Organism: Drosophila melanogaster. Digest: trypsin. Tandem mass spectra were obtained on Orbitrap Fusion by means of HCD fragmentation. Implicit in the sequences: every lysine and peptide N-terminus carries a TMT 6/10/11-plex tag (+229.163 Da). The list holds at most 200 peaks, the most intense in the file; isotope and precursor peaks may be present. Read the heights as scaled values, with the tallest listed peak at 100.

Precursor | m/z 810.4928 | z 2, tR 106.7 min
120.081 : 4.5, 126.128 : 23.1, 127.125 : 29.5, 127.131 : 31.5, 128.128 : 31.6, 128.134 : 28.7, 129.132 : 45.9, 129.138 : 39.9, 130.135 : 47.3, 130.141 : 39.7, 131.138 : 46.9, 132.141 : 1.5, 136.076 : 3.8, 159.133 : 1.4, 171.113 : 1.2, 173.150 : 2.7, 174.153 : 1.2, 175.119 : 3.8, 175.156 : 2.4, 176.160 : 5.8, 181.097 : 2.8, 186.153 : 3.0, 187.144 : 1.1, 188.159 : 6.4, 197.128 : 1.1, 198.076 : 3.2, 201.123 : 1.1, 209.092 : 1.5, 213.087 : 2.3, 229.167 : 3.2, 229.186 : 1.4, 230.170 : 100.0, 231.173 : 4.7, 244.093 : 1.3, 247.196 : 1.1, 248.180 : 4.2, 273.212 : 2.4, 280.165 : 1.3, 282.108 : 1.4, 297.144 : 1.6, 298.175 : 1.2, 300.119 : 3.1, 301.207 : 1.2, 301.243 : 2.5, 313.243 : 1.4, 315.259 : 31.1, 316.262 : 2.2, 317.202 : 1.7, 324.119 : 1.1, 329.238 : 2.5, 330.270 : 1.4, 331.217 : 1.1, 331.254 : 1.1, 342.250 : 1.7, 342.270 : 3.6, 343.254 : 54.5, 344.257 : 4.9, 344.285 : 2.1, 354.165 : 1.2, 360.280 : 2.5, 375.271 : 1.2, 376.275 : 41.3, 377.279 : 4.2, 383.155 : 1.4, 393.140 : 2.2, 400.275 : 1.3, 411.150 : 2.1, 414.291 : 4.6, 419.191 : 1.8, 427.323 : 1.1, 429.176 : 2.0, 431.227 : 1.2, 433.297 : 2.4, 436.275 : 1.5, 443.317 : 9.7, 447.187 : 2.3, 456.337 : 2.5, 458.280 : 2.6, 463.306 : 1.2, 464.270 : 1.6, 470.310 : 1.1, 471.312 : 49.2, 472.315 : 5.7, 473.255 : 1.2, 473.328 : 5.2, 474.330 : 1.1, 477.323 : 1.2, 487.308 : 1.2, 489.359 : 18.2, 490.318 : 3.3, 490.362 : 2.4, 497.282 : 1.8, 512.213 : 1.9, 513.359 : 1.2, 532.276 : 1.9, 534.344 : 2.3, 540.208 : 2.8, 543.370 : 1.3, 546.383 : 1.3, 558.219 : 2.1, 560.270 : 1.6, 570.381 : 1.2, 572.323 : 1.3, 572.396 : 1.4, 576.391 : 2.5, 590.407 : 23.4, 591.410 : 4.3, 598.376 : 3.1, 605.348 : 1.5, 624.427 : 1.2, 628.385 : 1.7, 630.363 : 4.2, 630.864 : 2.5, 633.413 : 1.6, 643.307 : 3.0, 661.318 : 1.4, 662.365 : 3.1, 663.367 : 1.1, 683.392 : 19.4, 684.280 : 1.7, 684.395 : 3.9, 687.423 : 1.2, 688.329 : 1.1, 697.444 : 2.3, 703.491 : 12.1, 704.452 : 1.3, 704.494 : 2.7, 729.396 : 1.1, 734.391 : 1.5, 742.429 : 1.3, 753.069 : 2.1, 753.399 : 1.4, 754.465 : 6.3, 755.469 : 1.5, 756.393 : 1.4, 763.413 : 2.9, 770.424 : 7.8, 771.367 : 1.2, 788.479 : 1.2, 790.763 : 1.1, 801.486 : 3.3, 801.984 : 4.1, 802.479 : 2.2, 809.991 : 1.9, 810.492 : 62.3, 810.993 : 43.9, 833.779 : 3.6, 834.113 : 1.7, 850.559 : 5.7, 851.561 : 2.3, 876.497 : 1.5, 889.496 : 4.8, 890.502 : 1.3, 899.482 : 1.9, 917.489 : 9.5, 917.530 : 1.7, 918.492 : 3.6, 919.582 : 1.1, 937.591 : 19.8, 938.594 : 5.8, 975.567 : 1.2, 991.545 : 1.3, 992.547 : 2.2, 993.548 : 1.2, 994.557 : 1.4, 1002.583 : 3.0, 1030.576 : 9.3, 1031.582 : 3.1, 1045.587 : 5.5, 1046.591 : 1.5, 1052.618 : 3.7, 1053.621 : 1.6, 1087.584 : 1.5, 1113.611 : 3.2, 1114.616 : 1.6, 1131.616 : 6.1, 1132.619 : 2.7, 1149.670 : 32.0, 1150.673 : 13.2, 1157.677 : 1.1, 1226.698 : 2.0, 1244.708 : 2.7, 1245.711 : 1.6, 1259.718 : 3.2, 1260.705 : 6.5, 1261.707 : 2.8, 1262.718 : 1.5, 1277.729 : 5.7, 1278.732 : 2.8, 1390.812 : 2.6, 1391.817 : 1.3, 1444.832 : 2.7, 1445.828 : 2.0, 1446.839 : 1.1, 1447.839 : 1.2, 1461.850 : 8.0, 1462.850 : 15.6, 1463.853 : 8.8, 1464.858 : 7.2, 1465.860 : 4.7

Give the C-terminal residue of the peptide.
Lysine (K).

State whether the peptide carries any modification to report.
No.

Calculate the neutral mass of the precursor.
Multiplying (m/z − 1.00728) by 2 gives a neutral mass of 1618.971 Da.

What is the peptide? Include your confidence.
IQPDSFLTLK
Match confidence: 0.99

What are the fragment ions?
120.081 (imm(F)) | 126.128 (reporter) | 127.125 (reporter) | 127.131 (reporter) | 128.128 (reporter) | 128.134 (reporter) | 129.132 (reporter) | 129.138 (reporter) | 130.135 (reporter) | 130.141 (reporter) | 131.138 (reporter) | 132.141 (reporter iso1) | 213.087 (int. PD) | 230.170 (tag ion) | 231.173 (tag ion iso1) | 282.108 (int. PDS-H2O) | 300.119 (int. PDS) | 315.259 (a1) | 316.262 (a1 iso1) | 343.254 (b1) | 344.257 (b1 iso1) | 376.275 (y1) | 377.279 (y1 iso1) | 443.317 (a2) | 447.187 (int. PDSF) | 471.312 (b2) | 472.315 (b2 iso1) | 489.359 (y2) | 490.362 (y2 iso1) | 560.270 (int. PDSFL) | 572.396 (y3-H2O) | 590.407 (y3) | 591.410 (y3 iso1) | 630.363 (y9-H2O++) | 630.864 (y9-H2O++ iso1) | 661.318 (int. PDSFLT) | 683.392 (b4) | 684.395 (b4 iso1) | 703.491 (y4) | 704.494 (y4 iso1) | 742.429 (a5) | 753.399 (b5-NH3) | 770.424 (b5) | 801.486 (p-H2O++) | 801.984 (p-NH3++) | 802.479 (p-NH3++ iso1) | 810.492 (p++) | 810.993 (p++ iso1) | 850.559 (y5) | 851.561 (y5 iso1) | 889.496 (a6) | 890.502 (a6 iso1) | 899.482 (b6-H2O) | 917.489 (b6) | 918.492 (b6 iso1) | 919.582 (y6-H2O) | 937.591 (y6) | 938.594 (y6 iso1) | 1002.583 (a7) | 1030.576 (b7) | 1031.582 (b7 iso1) | 1052.618 (y7) | 1053.621 (y7 iso1) | 1113.611 (b8-H2O) | 1114.616 (b8-H2O iso1) | 1131.616 (b8) | 1132.619 (b8 iso1) | 1149.670 (y8) | 1150.673 (y8 iso1) | 1226.698 (b9-H2O) | 1244.708 (b9) | 1245.711 (b9 iso1) | 1259.718 (y9-H2O) | 1260.705 (y9-NH3) | 1261.707 (y9-NH3 iso1) | 1262.718 (y9-NH3 iso2) | 1277.729 (y9) | 1278.732 (y9 iso1)

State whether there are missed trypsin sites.
Count: 0.

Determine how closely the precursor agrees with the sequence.
That is an error of +0.7 ppm, since the calculated m/z is 810.4923.